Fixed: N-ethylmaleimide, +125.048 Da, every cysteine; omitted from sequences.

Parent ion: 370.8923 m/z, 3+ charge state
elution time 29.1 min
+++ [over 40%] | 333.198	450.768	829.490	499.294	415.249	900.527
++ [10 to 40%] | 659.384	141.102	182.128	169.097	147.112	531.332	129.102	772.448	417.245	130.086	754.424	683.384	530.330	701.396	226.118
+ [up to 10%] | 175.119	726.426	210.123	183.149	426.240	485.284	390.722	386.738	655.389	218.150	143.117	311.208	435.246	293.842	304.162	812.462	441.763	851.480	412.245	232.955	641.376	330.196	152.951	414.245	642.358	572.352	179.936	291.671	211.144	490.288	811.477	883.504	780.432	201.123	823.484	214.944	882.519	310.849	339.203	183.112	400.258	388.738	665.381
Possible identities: {"LPAGLSRPTAK": 0.99}
Modified residues: none
Calculated mass: 1109.6557 Da
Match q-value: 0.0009
Order not fixed by the main ion series: R7-T9
Fragment ions: y1-H2O (129.102) | y1-NH3 (130.086) | internal PA-CO (141.102) | y1 (147.112) | internal PA (169.097) | a2 (183.149) | y2-NH3 (201.123) | b2 (211.144) | y2 (218.150) | internal PAG (226.118) | a4 (311.208) | y6(2+) (330.196) | y10(3+) (333.198) | b4 (339.203) | y7(2+) (386.738) | internal GLSR (414.245) | y8(2+) (415.249) | y9-H2O(2+) (441.763) | y9(2+) (450.768) | y10-H2O(2+) (490.288) | y10(2+) (499.294) | y5 (572.352) | y6-H2O (641.376) | y6-NH3 (642.358) | y6 (659.384) | y8-H2O (811.477) | y8-NH3 (812.462) | y8 (829.490) | y9-H2O (882.519) | y9-NH3 (883.504) | y9 (900.527)

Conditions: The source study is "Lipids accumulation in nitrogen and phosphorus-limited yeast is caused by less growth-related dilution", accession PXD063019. The study covers Yarrowia lipolytica and Rhodotorula toruloides. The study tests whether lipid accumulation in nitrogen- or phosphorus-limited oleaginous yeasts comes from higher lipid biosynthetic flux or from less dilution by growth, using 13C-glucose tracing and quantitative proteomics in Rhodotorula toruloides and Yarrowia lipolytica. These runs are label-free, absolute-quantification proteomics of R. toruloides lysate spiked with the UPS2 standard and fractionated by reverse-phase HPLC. Recorded for this sample: strain: IFO0880; material: cells; method: label-free data-dependent acquisition, Orbitrap Fusion Lumos. Digestion of the proteins employed trypsin. Fragmentation mode: HCD.